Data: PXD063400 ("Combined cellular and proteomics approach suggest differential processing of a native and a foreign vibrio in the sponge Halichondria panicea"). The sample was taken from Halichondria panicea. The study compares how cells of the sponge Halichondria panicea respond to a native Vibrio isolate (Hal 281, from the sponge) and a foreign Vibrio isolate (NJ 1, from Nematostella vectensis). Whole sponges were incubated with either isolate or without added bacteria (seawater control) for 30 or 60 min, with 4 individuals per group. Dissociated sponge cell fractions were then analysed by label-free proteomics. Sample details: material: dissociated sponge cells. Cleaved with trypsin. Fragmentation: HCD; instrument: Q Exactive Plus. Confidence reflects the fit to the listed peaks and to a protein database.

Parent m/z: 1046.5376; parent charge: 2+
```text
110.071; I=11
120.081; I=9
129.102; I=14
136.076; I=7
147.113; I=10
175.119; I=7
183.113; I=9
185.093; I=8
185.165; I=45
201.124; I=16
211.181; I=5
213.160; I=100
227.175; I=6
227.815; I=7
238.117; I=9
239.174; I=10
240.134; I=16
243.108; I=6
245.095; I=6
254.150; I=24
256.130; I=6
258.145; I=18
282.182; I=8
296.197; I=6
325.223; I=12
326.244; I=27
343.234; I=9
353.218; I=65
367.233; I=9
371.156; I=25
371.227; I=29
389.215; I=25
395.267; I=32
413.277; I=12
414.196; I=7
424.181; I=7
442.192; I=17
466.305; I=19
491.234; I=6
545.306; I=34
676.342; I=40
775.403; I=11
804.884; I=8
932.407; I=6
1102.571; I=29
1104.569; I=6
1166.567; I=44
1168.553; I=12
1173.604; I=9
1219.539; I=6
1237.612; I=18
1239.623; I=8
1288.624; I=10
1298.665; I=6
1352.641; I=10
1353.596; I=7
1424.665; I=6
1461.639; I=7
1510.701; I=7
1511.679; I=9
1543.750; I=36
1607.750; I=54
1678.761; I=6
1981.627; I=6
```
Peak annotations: 147.11 y1, 389.22 y3, 545.31 y5, 676.34 y6, 775.40 y7, 1166.57 y10, 1237.61 y11, 1352.64 y12, 1510.70 y14, 1607.75 y15, 213.16 b2, 326.24 b3, 413.28 b4, 129.10 y1-H2O, 258.15 y2-NH3, 1102.57 y10-CH4SO, 1173.60 y11-CH4SO, 1543.75 y15-CH4SO, 395.27 b4-H2O, 466.31 b5-H2O, 1298.67 b13-H2O, 185.17 a2, 183.11 internal IS-H2O, 185.09 internal PS, 201.12 internal IS, 227.18 internal II, 238.12 internal SAP-H2O, 243.11 internal NQ, 245.10 internal PM(ox), 256.13 internal SAP, 371.16 internal PSAD, 442.19 internal PSADA, 491.23 internal PM(ox)FV, 120.08 imm. F
Shortlist:
* VIISAPSADAPM(ox)FVMGVNQK via the M+1 peak: firm
Chemical formula: C92H151N23O28S2; Calculated monoisotopic mass: 2090.0540 Da; Explained intensity: 68%; Protein: Glyceraldehyde-3-phosphate dehydrogenase (A0A6C0SMU3); Protein positions: 180-199; Order taken from the database: V1-I2, S7-A8, P11-F13, G16-V17, N18-Q19